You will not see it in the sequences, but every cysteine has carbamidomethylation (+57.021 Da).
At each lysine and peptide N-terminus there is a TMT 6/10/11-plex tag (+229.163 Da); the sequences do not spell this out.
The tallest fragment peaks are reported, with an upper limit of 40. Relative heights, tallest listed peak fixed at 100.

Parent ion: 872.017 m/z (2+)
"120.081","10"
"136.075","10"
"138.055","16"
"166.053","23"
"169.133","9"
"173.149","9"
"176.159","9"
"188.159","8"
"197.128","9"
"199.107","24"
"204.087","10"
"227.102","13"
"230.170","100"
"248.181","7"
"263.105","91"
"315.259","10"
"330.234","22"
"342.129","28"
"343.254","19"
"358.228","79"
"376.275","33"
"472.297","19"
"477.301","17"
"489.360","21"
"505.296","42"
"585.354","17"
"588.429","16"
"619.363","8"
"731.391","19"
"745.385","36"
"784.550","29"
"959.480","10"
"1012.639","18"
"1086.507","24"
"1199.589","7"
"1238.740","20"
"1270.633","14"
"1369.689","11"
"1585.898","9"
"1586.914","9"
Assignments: y1 (376.275), y2 (489.360), y3 (588.429), y5 (784.550), y7 (1012.639), y9 (1238.740), b1 (358.228), b2 (505.296), b4 (731.391), b6 (959.480), a1 (330.234), a2 (477.301), Imm-F (120.081), intact tag (230.170)
Best candidate: QFPEPMPVVLK, probability 0.99
Elemental formula: C77[13C]8H137N15[15N]2O19S | Monoisotopic mass: 1742.0206 Da | Cleavages seen: 7 of 10 | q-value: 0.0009 | Taxon: Equus caballus

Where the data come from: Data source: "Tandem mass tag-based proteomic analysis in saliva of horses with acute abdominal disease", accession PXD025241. Derived from Equus caballus. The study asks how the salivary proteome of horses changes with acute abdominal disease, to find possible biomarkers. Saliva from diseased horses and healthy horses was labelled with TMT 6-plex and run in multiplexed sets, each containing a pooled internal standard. Saliva collected by Salivette; acetone precipitation, DTT reduction, iodoacetamide alkylation, trypsin digestion, TMT 6-plex labelling with pooled internal standard; nano-LC (UltiMate 3000 RSLCnano) with Q Exactive Plus MS/MS. Recorded for this sample: material: saliva; mixed conditions: acute abdominal disease and healthy horses with pooled internal standard. Proteolysis was carried out with trypsin. Spectra were acquired on Q Exactive Plus.